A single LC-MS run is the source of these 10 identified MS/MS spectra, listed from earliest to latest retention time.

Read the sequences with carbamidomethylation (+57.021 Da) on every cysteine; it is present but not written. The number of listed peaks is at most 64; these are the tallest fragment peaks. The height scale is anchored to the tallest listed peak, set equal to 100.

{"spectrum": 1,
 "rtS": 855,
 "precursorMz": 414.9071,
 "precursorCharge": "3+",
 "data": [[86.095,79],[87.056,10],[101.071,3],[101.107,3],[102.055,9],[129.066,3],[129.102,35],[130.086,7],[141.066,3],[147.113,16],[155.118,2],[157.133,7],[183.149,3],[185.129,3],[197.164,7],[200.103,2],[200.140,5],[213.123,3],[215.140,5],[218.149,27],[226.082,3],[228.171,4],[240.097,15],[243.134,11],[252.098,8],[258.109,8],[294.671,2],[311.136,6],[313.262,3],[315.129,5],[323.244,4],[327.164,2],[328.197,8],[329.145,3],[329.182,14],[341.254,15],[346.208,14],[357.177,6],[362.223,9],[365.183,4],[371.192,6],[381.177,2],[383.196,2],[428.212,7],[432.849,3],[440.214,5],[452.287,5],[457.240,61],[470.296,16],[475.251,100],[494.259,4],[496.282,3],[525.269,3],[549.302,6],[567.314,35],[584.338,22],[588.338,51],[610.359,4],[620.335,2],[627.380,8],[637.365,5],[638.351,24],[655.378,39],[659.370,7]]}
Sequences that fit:
1. KVIENAIEQAK: 0.99
Modified residues: none
Cleavages seen: 9 of 10
Order not fixed by the main ion series: K1-V2
Fragment matches: {"imm(L/I)": 86.095, "imm(N)": 87.056, "imm(Q)": 101.071, "a_1": 101.107, "imm(E)": 102.055, "y_1-H2O": 129.102, "y_1-NH3": 130.086, "y_1": 147.113, "int. AI-CO": 157.133, "int. AI": 185.129, "int. QA": 200.103, "y_2-H2O": 200.140, "int. IE-CO": 215.140, "y_2": 218.149, "b_2": 228.171, "int. EQ-H2O": 240.097, "int. IE": 243.134, "int. EQ": 258.109, "y_5++": 294.671, "int. EQA-H2O": 311.136, "a_3": 313.262, "int. ENA": 315.129, "b_3-H2O": 323.244, "y_3-H2O": 328.197, "int. EQA": 329.145, "y_3-NH3": 329.182, "b_3": 341.254, "y_3": 346.208, "int. IEN": 357.177, "int. IEQ": 371.192, "int. IENA": 428.212, "b_4-H2O": 452.287, "y_4-H2O": 457.240, "b_4": 470.296, "y_4": 475.251, "b_5-NH3": 567.314, "b_5": 584.338, "y_5": 588.338, "a_6": 627.380, "b_6-H2O": 637.365, "b_6-NH3": 638.351, "b_6": 655.378, "y_6": 659.370}

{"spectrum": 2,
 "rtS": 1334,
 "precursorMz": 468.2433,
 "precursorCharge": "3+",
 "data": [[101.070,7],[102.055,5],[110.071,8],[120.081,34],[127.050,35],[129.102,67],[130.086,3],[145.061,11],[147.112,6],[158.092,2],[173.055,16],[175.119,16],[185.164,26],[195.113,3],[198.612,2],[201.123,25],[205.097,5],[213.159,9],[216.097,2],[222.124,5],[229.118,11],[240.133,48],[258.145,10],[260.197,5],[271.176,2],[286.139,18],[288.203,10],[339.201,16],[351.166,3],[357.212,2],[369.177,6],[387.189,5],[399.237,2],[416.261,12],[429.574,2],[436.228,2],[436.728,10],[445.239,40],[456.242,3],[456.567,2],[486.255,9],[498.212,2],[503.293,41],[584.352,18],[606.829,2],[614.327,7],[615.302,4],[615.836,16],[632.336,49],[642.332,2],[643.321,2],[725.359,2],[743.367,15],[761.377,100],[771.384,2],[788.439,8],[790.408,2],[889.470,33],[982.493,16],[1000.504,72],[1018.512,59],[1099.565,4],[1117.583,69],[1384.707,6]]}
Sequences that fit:
1. GDLVEKEESQIR: 0.99
Modified residues: none
Cleavages seen: 10 of 11
Order not fixed by the main ion series: G1-D2
Fragment matches: {"imm(Q)": 101.070, "imm(E)": 102.055, "a_2": 145.061, "y_1-NH3": 158.092, "b_2": 173.055, "y_1": 175.119, "int. LV-CO": 185.164, "int. DL-CO": 201.123, "int. LV": 213.159, "int. SQ": 216.097, "int. DL": 229.118, "a_3": 258.145, "y_2-NH3": 271.176, "b_3": 286.139, "y_2": 288.203, "int. VEK-H2O": 339.201, "int. VEK": 357.212, "int. EKE-H2O": 369.177, "int. EKE": 387.189, "y_3-NH3": 399.237, "y_3": 416.261, "y_7-NH3++": 436.728, "y_7++": 445.239, "int. VEKE": 486.255, "y_4": 503.293, "y_10-H2O++": 606.829, "y_5-H2O": 614.327, "y_10++": 615.836, "y_5": 632.336, "y_6-H2O": 743.367, "y_6": 761.377, "b_7": 771.384, "y_7": 889.470, "y_8-H2O": 1000.504, "y_8": 1018.512, "y_9-H2O": 1099.565, "y_9": 1117.583}

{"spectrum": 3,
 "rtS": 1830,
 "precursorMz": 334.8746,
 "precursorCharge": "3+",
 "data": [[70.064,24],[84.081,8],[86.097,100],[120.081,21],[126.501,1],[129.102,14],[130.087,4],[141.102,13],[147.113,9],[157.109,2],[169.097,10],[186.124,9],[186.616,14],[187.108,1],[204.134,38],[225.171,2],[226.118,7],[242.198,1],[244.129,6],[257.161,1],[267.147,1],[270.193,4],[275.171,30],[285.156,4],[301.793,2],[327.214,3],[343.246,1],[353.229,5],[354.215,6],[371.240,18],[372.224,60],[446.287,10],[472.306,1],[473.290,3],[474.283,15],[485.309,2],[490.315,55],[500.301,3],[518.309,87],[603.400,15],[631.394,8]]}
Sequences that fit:
1. RLTFLPAGK: 0.99
Modified residues: none
Cleavages seen: 7 of 8
Order not fixed by the main ion series: R1-L2
Fragment matches: {"imm(P)": 70.064, "imm(K-NH3)": 84.081, "imm(L/I)": 86.097, "imm(F)": 120.081, "y_1-H2O": 129.102, "y_1-NH3": 130.087, "int. PA-CO": 141.102, "y_1": 147.113, "int. PA": 169.097, "b_3++": 186.124, "y_4++": 186.616, "y_2-NH3": 187.108, "y_2": 204.134, "int. PAG": 226.118, "a_2": 242.198, "y_3-H2O": 257.161, "b_2": 270.193, "y_3": 275.171, "a_3": 343.246, "b_3-H2O": 353.229, "b_3-NH3": 354.215, "b_3": 371.240, "y_4": 372.224, "y_5": 485.309, "a_4": 490.315, "b_4-H2O": 500.301, "b_4": 518.309, "a_5": 603.400, "b_5": 631.394}

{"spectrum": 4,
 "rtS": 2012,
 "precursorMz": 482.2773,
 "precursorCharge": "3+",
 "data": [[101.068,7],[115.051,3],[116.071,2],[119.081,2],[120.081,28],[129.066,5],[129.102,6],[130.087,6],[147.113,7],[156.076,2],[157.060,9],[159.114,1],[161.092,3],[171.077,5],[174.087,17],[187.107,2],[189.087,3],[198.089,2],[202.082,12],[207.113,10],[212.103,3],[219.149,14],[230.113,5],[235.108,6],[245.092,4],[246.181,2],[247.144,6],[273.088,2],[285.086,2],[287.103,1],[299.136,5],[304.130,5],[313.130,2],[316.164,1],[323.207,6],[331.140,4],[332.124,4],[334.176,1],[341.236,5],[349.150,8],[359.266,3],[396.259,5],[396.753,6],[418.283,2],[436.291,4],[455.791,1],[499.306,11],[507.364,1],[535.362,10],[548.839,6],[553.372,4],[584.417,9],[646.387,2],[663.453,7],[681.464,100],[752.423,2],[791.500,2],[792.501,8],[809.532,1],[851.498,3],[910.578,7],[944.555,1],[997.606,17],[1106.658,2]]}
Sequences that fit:
1. NSFVSTQPPKLVK: 0.99
Modified residues: none
Cleavages seen: 10 of 12
Order not fixed by the main ion series: N1-S2, P9-K10
Fragment matches: {"imm(F)": 120.081, "y_1-H2O": 129.102, "y_1-NH3": 130.087, "y_1": 147.113, "int. VS-CO": 159.114, "int. ST-CO": 161.092, "int. ST-H2O": 171.077, "a_2": 174.087, "int. VS": 187.107, "int. ST": 189.087, "b_2": 202.082, "int. SF-CO": 207.113, "int. TQ-H2O": 212.103, "int. FV-CO": 219.149, "int. TQ": 230.113, "int. SF": 235.108, "y_2": 246.181, "int. FV": 247.144, "int. SFV-H2O": 316.164, "int. PPK": 323.207, "b_3-H2O": 331.140, "b_3-NH3": 332.124, "int. SFV": 334.176, "y_6++": 341.236, "b_3": 349.150, "y_3": 359.266, "y_7-NH3++": 396.753, "int. PPKL": 436.291, "y_8++": 455.791, "y_9++": 499.306, "int. PPKLV": 535.362, "y_10++": 548.839, "y_5": 584.417, "y_6": 681.464, "y_7-NH3": 792.501, "y_7": 809.532, "y_8": 910.578, "y_9": 997.606}

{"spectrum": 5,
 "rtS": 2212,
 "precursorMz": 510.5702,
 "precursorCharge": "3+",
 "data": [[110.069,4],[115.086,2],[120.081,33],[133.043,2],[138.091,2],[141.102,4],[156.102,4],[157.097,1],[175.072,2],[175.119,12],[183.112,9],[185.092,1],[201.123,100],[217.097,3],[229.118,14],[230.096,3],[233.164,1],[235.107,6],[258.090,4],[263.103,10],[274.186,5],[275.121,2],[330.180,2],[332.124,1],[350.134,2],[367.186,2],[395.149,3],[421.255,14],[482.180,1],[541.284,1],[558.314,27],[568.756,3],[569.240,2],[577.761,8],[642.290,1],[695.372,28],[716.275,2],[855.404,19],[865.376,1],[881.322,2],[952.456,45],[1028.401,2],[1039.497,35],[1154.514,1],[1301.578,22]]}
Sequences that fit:
1. DLFDSPCHHFVR: 0.99
Modified residues: only the fixed ones
Cleavages seen: 10 of 11
Order not fixed by the main ion series: D1-L2
Fragment matches: {"imm(H)": 110.069, "imm(F)": 120.081, "imm(C(cam))": 133.043, "int. SP-CO": 157.097, "y_1": 175.119, "int. SP": 185.092, "a_2": 201.123, "b_2": 229.118, "int. PC-CO": 230.096, "int. FD-CO": 235.107, "int. PC": 258.090, "int. FD": 263.103, "y_2": 274.186, "int. FDS-H2O": 332.124, "int. FDS": 350.134, "int. PCH": 395.149, "y_3": 421.255, "int. SPCH": 482.180, "y_4-NH3": 541.284, "y_4": 558.314, "y_9-H2O++": 568.756, "y_9++": 577.761, "y_10-H2O++": 642.290, "y_5": 695.372, "y_6": 855.404, "y_7": 952.456, "y_8": 1039.497, "y_9": 1154.514, "y_10": 1301.578}

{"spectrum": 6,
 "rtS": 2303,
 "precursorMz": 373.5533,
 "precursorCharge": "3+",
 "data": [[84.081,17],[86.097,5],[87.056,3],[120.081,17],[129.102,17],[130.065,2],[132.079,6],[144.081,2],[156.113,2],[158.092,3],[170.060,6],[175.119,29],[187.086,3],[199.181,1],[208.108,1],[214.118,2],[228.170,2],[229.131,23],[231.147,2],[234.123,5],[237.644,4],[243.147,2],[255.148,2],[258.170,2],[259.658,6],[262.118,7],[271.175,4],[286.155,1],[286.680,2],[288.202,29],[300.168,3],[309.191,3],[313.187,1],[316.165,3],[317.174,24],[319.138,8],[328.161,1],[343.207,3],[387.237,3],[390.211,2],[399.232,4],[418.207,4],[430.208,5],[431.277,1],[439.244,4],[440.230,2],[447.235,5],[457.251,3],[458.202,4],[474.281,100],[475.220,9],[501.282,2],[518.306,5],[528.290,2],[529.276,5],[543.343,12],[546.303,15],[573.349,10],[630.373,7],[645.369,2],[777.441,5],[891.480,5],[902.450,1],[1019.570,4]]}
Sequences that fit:
1. VKNFGVWIR: 0.99
Modified residues: none
Cleavages seen: 8 of 8
Order not fixed by the main ion series: none
Fragment matches: {"imm(K-NH3)": 84.081, "imm(L/I)": 86.097, "imm(N)": 87.056, "imm(F)": 120.081, "y_1-NH3": 158.092, "y_1": 175.119, "b_2": 228.170, "y_3-NH3++": 229.131, "int. NF-CO": 234.123, "y_3++": 237.644, "int. KN": 243.147, "int. NF": 262.118, "y_2-NH3": 271.175, "int. VW": 286.155, "y_2": 288.202, "int. WI": 300.168, "int. NFG": 319.138, "int. KNF": 390.211, "int. NFGV": 418.207, "int. KNFG": 447.235, "y_3-NH3": 457.251, "y_3": 474.281, "a_5": 518.306, "b_5-H2O": 528.290, "b_5-NH3": 529.276, "b_5": 546.303, "y_4": 573.349, "y_5": 630.373, "b_6": 645.369, "y_6": 777.441, "y_7": 891.480, "y_8": 1019.570}

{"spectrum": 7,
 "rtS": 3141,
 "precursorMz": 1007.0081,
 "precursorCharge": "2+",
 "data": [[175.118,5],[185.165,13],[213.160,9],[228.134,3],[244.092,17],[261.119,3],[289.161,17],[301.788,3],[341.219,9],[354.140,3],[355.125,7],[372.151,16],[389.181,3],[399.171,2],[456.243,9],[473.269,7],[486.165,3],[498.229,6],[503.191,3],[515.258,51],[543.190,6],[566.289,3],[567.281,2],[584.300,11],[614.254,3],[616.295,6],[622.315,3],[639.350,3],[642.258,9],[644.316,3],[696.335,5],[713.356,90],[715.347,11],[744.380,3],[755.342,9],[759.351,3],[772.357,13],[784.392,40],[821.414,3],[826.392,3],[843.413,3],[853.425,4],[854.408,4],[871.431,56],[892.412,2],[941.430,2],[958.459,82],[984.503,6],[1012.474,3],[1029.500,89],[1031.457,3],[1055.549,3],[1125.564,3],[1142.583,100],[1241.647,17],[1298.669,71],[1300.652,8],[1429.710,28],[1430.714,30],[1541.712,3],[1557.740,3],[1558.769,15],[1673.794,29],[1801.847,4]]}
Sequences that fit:
1. LVQDQMGVLASSAPTPENR: 0.99
Modified residues: none
Cleavages seen: 16 of 18
Order not fixed by the main ion series: L1-V2, P16-E17
Fragment matches: {"y_1": 175.118, "a_2": 185.165, "b_2": 213.160, "int. VQ": 228.134, "int. QD": 244.092, "y_2": 289.161, "b_3": 341.219, "int. QDQ": 372.151, "b_4": 456.243, "y_4-NH3": 498.229, "int. QDQM": 503.191, "y_4": 515.258, "b_5-H2O": 566.289, "b_5-NH3": 567.281, "b_5": 584.300, "y_5": 616.295, "y_6-NH3": 696.335, "y_6": 713.356, "b_6": 715.347, "b_7-NH3": 755.342, "b_7": 772.357, "y_7": 784.392, "b_8-H2O": 853.425, "b_8-NH3": 854.408, "b_8": 871.431, "y_17-NH3++": 892.412, "y_9-NH3": 941.430, "y_9": 958.459, "b_9": 984.503, "y_10-NH3": 1012.474, "y_10": 1029.500, "b_10": 1055.549, "b_11-NH3": 1125.564, "b_11": 1142.583, "y_12": 1241.647, "y_13": 1298.669, "b_13": 1300.652, "y_14": 1429.710, "y_14 isotope": 1430.714, "y_15": 1557.740}

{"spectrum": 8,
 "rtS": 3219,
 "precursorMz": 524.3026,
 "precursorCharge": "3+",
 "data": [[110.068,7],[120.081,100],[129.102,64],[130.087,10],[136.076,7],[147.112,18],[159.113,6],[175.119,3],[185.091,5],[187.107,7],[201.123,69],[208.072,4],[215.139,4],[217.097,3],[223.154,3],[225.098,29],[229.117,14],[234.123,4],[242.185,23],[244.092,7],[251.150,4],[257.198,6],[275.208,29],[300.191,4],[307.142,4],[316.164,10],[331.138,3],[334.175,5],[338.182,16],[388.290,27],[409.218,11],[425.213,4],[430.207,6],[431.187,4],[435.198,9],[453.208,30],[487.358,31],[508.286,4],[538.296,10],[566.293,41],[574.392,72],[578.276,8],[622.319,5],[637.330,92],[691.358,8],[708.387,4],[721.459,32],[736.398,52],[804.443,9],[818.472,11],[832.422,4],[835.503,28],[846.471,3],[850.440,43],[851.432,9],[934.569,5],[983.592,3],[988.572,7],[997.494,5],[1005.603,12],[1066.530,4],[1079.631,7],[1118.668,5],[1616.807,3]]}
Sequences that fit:
1. DLSHIAVNFSVIKK: 0.99
Modified residues: none
Cleavages seen: 11 of 13
Order not fixed by the main ion series: D1-L2, S3-H4
Fragment matches: {"imm(F)": 120.081, "y_1-H2O": 129.102, "y_1-NH3": 130.087, "y_1": 147.112, "int. SV-CO": 159.113, "int. SV": 187.107, "a_2": 201.123, "int. HI-CO": 223.154, "int. SH": 225.098, "b_2": 229.117, "int. IK": 242.185, "int. HI": 251.150, "y_2-H2O": 257.198, "y_2": 275.208, "int. SVI": 300.191, "int. FSV-H2O": 316.164, "int. FSV": 334.175, "int. LSH": 338.182, "y_3": 388.290, "int. SHIA": 409.218, "a_4": 425.213, "b_4-H2O": 435.198, "b_4": 453.208, "y_4": 487.358, "a_5": 538.296, "b_5": 566.293, "y_5": 574.392, "b_6": 637.330, "y_6": 721.459, "b_7": 736.398, "y_7-NH3": 818.472, "b_8-H2O": 832.422, "y_7": 835.503, "b_8": 850.440, "y_8": 934.569, "y_9-NH3": 988.572, "y_9": 1005.603, "b_10-H2O": 1066.530}

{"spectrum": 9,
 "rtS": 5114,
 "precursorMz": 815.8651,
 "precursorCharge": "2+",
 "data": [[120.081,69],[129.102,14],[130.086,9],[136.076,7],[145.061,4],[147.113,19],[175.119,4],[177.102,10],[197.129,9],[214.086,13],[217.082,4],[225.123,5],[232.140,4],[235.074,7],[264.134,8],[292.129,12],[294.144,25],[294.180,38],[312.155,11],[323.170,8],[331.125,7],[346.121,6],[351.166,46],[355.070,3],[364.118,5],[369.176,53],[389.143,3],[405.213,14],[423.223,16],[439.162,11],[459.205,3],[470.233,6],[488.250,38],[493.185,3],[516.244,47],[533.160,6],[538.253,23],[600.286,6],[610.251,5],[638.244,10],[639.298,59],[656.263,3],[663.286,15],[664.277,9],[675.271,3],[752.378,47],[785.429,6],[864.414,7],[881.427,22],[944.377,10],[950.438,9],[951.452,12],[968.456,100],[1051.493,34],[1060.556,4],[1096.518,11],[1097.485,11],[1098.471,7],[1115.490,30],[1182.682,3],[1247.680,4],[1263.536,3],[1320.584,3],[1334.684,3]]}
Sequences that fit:
1. (pyro)-QISGFM(ox)SEITDEFK: 0.90
Modified residues: cyclisation to pyroglutamate on the N-terminus and oxidation on M6
Cleavages seen: 12 of 13
Order not fixed by the main ion series: Q1-I2
Fragment matches: {"imm(F)": 120.081, "y_1-H2O": 129.102, "y_1-NH3": 130.086, "int. SG": 145.061, "y_1": 147.113, "a_2": 197.129, "int. SE": 217.082, "b_2": 225.123, "int. M(ox)S": 235.074, "int. SGF": 292.129, "b_3-H2O": 294.144, "y_2": 294.180, "b_3": 312.155, "b_4-H2O": 351.166, "int. M(ox)SE": 364.118, "b_4": 369.176, "y_3-H2O": 405.213, "y_3": 423.223, "int. SGFM(ox)": 439.162, "int. EITD": 459.205, "a_5": 488.250, "b_5": 516.244, "y_4": 538.253, "y_5": 639.298, "b_6": 663.286, "y_6": 752.378, "y_7": 881.427, "y_8-H2O": 950.438, "y_8": 968.456, "y_9-CH4SO": 1051.493, "y_9-H2O": 1097.485, "y_9-NH3": 1098.471, "y_9": 1115.490}

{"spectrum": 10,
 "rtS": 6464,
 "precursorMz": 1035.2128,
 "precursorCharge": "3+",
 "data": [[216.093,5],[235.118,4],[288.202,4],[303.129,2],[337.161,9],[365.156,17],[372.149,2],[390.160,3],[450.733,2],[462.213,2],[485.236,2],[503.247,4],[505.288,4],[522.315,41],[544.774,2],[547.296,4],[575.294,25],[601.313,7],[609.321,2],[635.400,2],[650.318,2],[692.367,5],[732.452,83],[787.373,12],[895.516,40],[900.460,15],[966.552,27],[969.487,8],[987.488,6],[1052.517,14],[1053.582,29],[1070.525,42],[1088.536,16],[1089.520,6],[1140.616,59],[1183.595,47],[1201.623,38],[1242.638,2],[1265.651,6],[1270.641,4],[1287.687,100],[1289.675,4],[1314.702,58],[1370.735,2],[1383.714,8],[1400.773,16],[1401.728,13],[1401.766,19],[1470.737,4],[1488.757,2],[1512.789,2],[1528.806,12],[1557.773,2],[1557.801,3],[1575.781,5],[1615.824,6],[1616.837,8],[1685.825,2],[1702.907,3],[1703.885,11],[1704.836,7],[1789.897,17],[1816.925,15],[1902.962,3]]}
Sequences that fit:
1. (ac)-ANHPIPDLSTLLSSSQIFSSAYPLPHIR: 0.99
Modified residues: acetylation on the N-terminus
Cleavages seen: 21 of 27
Order not fixed by the main ion series: A1-H3, P6-D7, S15-Q16, P25-H26, I27-R28
Fragment matches: {"int. HP": 235.118, "y_2": 288.202, "int. SSQ": 303.129, "a_3": 337.161, "b_3": 365.156, "int. SSSQ": 390.160, "b_8++": 450.733, "b_4": 462.213, "b_9-H2O++": 485.236, "y_4-NH3": 505.288, "y_4": 522.315, "b_10++": 544.774, "a_5": 547.296, "b_5": 575.294, "b_11++": 601.313, "y_5": 635.400, "b_13-H2O++": 692.367, "y_6": 732.452, "b_7": 787.373, "y_7": 895.516, "b_8": 900.460, "y_8": 966.552, "b_9-H2O": 969.487, "b_9": 987.488, "y_9": 1053.582, "b_10-H2O": 1070.525, "b_10": 1088.536, "y_10": 1140.616, "b_11": 1201.623, "y_11": 1287.687, "b_12": 1314.702, "b_13-H2O": 1383.714, "y_12": 1400.773, "b_13": 1401.728, "y_12 isotope": 1401.766, "b_14": 1488.757, "b_15-H2O": 1557.801, "y_15": 1702.907, "b_17": 1816.925}

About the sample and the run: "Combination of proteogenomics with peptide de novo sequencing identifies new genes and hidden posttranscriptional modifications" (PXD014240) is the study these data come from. Source organism: Sordaria macrospora. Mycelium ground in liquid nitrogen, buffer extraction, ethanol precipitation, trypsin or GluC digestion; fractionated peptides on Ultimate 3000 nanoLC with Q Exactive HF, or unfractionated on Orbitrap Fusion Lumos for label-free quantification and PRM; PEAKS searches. Sample conditions: strain: R19027 (wild type); genotype: wild type; genome: PRJNA391581; material: mycelium; time: 7 days; medium: BMM liquid medium; method: trypsin digestion, pH 8. The protein sample was treated with trypsin for digestion.